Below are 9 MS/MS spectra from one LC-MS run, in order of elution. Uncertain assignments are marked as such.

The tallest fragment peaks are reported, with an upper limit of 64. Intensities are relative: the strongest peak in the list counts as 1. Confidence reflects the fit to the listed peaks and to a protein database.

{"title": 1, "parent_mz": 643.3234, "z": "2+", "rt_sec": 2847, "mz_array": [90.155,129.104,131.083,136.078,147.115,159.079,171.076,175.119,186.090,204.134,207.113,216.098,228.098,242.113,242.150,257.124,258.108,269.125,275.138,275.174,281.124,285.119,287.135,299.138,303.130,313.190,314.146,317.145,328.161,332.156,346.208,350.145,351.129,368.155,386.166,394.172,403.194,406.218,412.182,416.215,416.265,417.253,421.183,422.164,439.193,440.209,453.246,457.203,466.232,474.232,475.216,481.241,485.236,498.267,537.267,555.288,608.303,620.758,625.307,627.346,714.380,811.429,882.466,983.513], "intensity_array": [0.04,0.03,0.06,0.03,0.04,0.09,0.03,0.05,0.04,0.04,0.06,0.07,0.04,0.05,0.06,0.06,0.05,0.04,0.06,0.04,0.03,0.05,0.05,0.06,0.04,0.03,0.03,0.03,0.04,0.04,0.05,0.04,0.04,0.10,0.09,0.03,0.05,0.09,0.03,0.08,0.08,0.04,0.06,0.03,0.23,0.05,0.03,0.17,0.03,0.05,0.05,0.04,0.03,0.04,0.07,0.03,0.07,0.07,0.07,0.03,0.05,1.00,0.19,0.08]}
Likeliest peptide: unassigned
Neutral mass: 1284.632 Da

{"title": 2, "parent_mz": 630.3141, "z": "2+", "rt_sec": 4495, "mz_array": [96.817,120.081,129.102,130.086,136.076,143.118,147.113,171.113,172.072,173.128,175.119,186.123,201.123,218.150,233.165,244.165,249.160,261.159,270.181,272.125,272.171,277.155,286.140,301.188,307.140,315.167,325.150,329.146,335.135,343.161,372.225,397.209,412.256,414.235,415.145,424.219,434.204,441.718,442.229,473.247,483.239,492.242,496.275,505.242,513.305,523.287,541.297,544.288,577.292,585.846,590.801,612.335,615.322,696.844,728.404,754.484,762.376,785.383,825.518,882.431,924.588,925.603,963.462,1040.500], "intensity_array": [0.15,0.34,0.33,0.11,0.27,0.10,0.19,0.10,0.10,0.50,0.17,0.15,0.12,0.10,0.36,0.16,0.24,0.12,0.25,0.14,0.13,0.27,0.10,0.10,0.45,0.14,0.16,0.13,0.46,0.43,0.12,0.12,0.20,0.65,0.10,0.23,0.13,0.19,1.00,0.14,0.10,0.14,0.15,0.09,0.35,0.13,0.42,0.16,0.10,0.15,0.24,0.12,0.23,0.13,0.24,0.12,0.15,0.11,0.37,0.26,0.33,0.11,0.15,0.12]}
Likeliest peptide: YLTPN[Deamidated]GTDIHK
ID confidence: long shot, 35%
Neutral mass: 1258.614 Da
Explained peaks:
* 129.102 = y1-H2O
* 136.076 = imm(Y)
* 277.155 = b2
* 882.431 = y8
* 249.160 = a2
* 441.718 = y8 2+
* 147.113 = y1
* 492.242 = y9 2+
* 785.383 = y7
* 130.086 = y1-NH3
* 483.239 = y9-H2O 2+

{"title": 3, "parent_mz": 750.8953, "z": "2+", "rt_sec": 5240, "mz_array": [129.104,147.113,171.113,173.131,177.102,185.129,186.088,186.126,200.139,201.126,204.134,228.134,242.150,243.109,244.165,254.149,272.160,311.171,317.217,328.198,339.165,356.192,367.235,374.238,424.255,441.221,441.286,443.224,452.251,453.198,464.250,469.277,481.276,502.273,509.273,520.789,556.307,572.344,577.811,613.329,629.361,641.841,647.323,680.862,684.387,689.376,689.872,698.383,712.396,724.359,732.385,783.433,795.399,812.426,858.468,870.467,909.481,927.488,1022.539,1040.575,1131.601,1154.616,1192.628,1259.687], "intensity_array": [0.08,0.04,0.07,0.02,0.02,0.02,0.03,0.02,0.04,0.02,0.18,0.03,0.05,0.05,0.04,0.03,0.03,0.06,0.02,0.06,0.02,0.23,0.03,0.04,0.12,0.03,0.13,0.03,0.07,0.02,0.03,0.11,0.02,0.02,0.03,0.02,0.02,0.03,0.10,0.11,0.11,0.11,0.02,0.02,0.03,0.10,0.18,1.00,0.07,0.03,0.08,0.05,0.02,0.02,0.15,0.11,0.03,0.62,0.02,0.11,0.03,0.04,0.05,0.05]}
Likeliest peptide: no reliable match
Neutral mass: 1499.776 Da

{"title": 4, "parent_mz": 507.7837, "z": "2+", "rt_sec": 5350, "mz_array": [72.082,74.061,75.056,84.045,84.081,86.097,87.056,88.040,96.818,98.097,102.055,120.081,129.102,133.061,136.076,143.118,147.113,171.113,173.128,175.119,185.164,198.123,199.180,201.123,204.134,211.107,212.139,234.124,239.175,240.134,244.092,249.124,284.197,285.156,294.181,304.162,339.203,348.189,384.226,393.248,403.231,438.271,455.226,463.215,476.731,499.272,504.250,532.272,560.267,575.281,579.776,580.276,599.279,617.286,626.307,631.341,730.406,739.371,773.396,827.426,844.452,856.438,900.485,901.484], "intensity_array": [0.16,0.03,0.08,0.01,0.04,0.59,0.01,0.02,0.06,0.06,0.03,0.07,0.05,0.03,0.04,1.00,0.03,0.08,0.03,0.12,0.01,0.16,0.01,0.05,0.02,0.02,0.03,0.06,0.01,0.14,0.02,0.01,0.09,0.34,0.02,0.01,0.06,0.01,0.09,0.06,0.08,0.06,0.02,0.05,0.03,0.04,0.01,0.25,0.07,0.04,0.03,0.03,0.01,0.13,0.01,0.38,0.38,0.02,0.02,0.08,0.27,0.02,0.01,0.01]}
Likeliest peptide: [Carbamidomethyl]-INVVEVER
ID confidence: very likely, 90%
Modified residues: carbamidomethylation on the N-terminus | Theoretical neutral mass: 1013.5506 Da | Mass error: +2.3 ppm | Neutral mass: 1013.553 Da
Explained peaks:
* 143.118 = a1
* 86.097 = imm(L/I)
* 730.406 = y6
* 631.341 = y5
* 285.156 = b2
* 844.452 = y7
* 532.272 = y4
* 72.082 = imm(V)
* 175.119 = y1
* 384.226 = b3
* 171.113 = b1
* 403.231 = y3
* 827.426 = y7-NH3
* 499.272 = precursor-NH3 2+
* 102.055 = imm(E)
* 84.045 = imm(E-H2O)
* 304.162 = y2
* 87.056 = imm(N)

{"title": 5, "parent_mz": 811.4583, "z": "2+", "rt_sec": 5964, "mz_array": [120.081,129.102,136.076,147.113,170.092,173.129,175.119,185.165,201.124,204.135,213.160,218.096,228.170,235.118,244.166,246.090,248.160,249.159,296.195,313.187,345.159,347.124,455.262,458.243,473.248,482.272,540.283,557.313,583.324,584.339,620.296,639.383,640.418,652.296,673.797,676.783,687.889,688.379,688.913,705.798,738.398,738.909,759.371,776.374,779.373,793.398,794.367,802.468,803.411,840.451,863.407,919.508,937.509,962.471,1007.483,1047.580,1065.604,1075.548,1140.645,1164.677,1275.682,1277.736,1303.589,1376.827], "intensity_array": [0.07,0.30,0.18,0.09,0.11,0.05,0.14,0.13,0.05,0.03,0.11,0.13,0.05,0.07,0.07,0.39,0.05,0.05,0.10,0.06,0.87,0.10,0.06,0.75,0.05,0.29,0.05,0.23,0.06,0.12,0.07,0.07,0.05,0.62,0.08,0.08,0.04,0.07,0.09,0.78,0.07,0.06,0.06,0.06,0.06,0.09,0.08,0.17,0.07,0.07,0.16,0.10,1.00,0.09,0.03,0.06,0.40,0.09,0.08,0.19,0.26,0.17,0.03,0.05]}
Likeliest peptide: [Carbamidomethyl]-GMVLVKPGSITPHTK
ID confidence: toss-up, 55%
Alternatives: GM[Carbamidomethyl]VLVKPGSITPHTK (long shot, 15%)
Neutral mass: 1620.902 Da
Explained peaks (best match):
* 937.509 = y9
* 345.159 = b3
* 458.243 = b4
* 1065.604 = y10
* 246.090 = b2
* 129.102 = y1-H2O
* 482.272 = y4
* 557.313 = b5
* 1164.677 = y11
* 185.165 = internal VL-CO
* 218.096 = a2
* 213.160 = internal VL
* 919.508 = y9-H2O
* 688.913 = y13 2+
* 147.113 = y1
* 1140.645 = b11
* 738.398 = b14 2+
* 840.451 = y8
* 235.118 = internal PH
* 639.383 = y12 2+
* 1047.580 = y10-H2O
* 583.324 = y5
* 1376.827 = y13
* 201.124 = internal SI
* 248.160 = y2
* 173.129 = internal SI-CO
* 228.170 = internal VK
* 687.889 = b13 2+

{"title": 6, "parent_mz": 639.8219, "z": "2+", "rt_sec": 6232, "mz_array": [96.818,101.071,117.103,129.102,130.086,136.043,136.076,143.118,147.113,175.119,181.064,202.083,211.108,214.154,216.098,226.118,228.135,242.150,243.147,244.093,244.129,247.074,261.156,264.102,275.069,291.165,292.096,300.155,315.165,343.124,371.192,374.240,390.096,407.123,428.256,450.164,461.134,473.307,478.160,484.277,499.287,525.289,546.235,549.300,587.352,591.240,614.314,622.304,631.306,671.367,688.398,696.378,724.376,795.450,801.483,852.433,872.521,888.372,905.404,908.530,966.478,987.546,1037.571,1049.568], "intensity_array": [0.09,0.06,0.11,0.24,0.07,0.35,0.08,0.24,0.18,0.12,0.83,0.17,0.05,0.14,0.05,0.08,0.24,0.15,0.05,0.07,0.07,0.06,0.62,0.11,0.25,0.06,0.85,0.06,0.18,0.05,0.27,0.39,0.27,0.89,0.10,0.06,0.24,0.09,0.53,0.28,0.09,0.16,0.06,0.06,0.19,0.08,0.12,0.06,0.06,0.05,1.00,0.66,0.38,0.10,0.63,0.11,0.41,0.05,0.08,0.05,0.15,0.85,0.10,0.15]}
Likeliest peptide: M[Dioxidation]QDAITNVINK
ID confidence: very likely, 85%
Modified residues: dioxidation on M1 | Theoretical neutral mass: 1277.6286 Da | Mass error: +0.5 ppm | Neutral mass: 1277.629 Da
Explained peaks:
* 688.398 = y6
* 407.123 = b3
* 987.546 = y9
* 292.096 = b2
* 801.483 = y7
* 261.156 = y2
* 478.160 = b4
* 872.521 = y8
* 374.240 = y3
* 136.043 = a1
* 390.096 = b3-NH3
* 275.069 = b2-NH3
* 461.134 = b4-NH3
* 228.135 = internal IN
* 129.102 = y1-H2O
* 587.352 = y5
* 147.113 = y1
* 315.165 = internal TNV
* 264.102 = a2
* 473.307 = y4
* 905.404 = b8
* 591.240 = b5
* 244.129 = y2-NH3
* 130.086 = y1-NH3
* 244.093 = internal QD
* 450.164 = a4
* 631.306 = precursor-NH3 2+
* 101.071 = imm(Q)
* 549.300 = y10-H2O 2+
* 300.155 = internal DAI
* 216.098 = internal TN
* 671.367 = y6-NH3
* 888.372 = b8-NH3
* 243.147 = y2-H2O

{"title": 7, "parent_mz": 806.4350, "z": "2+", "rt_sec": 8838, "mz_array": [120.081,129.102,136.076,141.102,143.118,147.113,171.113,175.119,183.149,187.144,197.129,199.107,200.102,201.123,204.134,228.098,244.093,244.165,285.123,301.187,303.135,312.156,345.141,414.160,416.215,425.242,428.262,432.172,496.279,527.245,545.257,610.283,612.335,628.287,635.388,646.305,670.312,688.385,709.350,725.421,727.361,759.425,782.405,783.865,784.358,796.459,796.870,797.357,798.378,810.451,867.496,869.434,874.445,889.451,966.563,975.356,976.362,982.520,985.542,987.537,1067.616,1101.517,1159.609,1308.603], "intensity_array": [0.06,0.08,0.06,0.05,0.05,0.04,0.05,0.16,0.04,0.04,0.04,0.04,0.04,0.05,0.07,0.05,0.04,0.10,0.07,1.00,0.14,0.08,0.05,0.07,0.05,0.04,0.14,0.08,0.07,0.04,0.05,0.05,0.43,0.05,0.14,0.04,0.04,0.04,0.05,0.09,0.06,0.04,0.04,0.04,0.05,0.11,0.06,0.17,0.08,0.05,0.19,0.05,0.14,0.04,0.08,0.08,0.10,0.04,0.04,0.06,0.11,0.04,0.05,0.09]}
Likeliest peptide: STGADLTVAALPVDPK[Carbamidomethyl]
ID confidence: long shot, 35%
Alternatives: STGADLTVAALPVD[Carbamidomethyl]PK (long shot, 25%)
Neutral mass: 1610.855 Da
Explained peaks (best match):
* 301.187 = y2
* 612.335 = y5
* 867.496 = y8
* 796.459 = y7
* 1067.616 = y10
* 725.421 = y6
* 432.172 = b5
* 966.563 = y9
* 312.156 = internal PVD
* 414.160 = b5-H2O
* 204.134 = y1
* 727.361 = b8-H2O
* 416.215 = y3
* 545.257 = b6
* 143.118 = internal VA-CO
* 869.434 = b10-H2O
* 228.098 = b3-H2O
* 171.113 = internal VA
* 201.123 = internal TV
* 345.141 = internal TGAD
* 527.245 = b6-H2O
* 982.520 = b11-H2O
* 646.305 = b7
* 244.093 = internal GAD
* 425.242 = y8-H2O 2+
* 197.129 = internal PV

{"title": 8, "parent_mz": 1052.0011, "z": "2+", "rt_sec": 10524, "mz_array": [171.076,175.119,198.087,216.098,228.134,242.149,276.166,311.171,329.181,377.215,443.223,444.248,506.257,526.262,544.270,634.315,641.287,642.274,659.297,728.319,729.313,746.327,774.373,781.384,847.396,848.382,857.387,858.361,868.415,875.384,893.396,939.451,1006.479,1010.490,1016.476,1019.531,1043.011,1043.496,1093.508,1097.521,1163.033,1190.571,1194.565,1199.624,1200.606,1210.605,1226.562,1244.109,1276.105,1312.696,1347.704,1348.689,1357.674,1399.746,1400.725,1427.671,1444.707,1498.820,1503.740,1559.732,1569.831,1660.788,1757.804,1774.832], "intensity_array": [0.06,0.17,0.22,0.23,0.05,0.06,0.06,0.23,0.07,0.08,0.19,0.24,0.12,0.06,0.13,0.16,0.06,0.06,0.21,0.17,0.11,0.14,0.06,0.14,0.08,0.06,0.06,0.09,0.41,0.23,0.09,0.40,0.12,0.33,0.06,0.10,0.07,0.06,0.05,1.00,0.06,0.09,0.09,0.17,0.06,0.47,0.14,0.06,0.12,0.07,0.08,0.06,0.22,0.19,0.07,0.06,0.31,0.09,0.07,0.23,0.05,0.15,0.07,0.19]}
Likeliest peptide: [Carbamidomethyl]-ASLNTDSFISAASFQETTR
ID confidence: likely, 70%
Neutral mass: 2101.988 Da
Explained peaks:
* 1097.521 = y10
* 1210.605 = y11
* 868.415 = y7
* 939.451 = y8
* 1010.490 = y9
* 1444.707 = y13
* 875.384 = b8-H2O
* 311.171 = b3-H2O
* 1559.732 = y14
* 216.098 = b2
* 198.087 = b2-H2O
* 1357.674 = y12
* 659.297 = b6
* 443.223 = b4
* 1774.832 = y16
* 175.119 = y1
* 728.319 = b7-H2O
* 634.315 = y5
* 1660.788 = y15
* 781.384 = y6
* 746.327 = b7
* 544.270 = b5
* 506.257 = y4
* 1006.479 = b9
* 893.396 = b8
* 377.215 = y3
* 329.181 = b3
* 1757.804 = y16-NH3
* 1427.671 = y13-NH3
* 276.166 = y2
* 641.287 = b6-H2O
* 1043.496 = precursor-NH3 2+
* 642.274 = b6-NH3
* 526.262 = b5-H2O
* 1093.508 = b10
* 228.134 = internal LN

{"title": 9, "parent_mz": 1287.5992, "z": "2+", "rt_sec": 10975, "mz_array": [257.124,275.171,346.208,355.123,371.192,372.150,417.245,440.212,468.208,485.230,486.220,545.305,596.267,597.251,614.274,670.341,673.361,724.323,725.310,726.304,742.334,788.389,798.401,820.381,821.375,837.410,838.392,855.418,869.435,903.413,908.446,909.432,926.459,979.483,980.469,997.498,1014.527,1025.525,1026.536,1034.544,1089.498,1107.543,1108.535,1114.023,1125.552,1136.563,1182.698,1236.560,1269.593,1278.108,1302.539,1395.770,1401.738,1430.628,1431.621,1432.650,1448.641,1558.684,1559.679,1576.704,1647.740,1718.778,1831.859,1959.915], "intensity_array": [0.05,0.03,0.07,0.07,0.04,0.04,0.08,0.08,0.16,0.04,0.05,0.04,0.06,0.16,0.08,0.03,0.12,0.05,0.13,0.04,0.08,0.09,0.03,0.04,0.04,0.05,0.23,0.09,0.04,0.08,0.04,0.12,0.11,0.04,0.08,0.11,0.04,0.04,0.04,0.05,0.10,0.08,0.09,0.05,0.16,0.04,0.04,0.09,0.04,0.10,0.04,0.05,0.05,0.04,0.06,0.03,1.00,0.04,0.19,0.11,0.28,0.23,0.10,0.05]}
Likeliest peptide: QQDLEQLAAQPDFWDDQQAAQK via the M+1 peak
ID confidence: near certain, 99%
Modified residues: none | Theoretical neutral mass: 2572.1830 Da | Neutral mass: 2573.184 Da (M+1 peak)
Explained peaks:
* 1448.641 = y12
* 1647.740 = y14
* 838.392 = b7-NH3
* 1718.778 = y15
* 1559.679 = y13-NH3
* 468.208 = b4-NH3
* 597.251 = b5-NH3
* 1125.552 = b10
* 725.310 = b6-NH3
* 909.432 = b8-NH3
* 673.361 = y6
* 1576.704 = y13
* 997.498 = b9
* 926.459 = b8
* 1089.498 = y9
* 1831.859 = y16
* 1236.560 = y10
* 788.389 = y7
* 855.418 = b7
* 1108.535 = b10-NH3
* 1107.543 = b10-H2O
* 614.274 = b5
* 903.413 = y8
* 742.334 = b6
* 417.245 = y4
* 980.469 = y17 2+
* 355.123 = b3-NH3
* 346.208 = y3
* 596.267 = b5-H2O
* 1431.621 = y12-NH3
* 486.220 = internal QDLE
* 724.323 = b6-H2O
* 837.410 = b7-H2O
* 257.124 = b2
* 1959.915 = y17
* 908.446 = b8-H2O
* 1558.684 = y13-H2O
* 979.483 = b9-H2O
* 372.150 = b3
* 545.305 = y5
* 485.230 = b4
* 1430.628 = y12-H2O
* 371.192 = internal LEQ
* 275.171 = y2

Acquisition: Conditions of this sample: organism: Synechococcus; treatment: uninfected. The protease used was trypsin. Spectra were recorded on Q Exactive using HCD fragmentation.